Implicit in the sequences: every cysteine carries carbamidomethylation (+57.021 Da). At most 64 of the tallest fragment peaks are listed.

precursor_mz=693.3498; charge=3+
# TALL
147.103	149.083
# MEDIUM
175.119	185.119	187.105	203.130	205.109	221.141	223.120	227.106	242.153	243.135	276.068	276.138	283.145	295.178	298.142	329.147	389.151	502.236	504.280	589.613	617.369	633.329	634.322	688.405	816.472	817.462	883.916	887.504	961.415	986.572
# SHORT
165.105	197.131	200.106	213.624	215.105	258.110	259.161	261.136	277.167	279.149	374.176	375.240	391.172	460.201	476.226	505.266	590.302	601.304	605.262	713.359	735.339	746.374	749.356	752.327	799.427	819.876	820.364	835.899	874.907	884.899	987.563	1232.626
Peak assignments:
mz,ion
175.119,y1
276.068,b2
375.240,y3
389.151,b3
502.236,b4
504.280,y4
601.304,b5
617.369,y5
688.405,y6
799.427,y7-17
816.472,y7
887.504,y8
961.415,b9
986.572,y9
1232.626,y11
Hits:
  DCIIVGGMDMVAQALELSR (confident)
Molecular formula: C86H148N24O29S3
Explained intensity: 25%
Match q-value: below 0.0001
From protein: Probable ATP-dependent RNA helicase DDX49 (DDX49, Q9Y6V7)
Residues: 101-119
Organism: Homo sapiens
Stretches of unproven order: D1-C2, G6-M8, L17-S18
Probable second peptide in the scan: DVNFEFPEFQL [z=2] - b2 215.105, b3 329.147, b5 605.262, y5 633.329, b6 752.327

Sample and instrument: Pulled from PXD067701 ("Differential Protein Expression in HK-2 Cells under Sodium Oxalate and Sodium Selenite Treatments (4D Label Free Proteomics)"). Origin (species): Homo sapiens. The sample: strain: HK-2; material: cells. Cleavage enzyme: trypsin. The peptide ions were fragmented by HCD; the mass spectrometer was Q Exactive.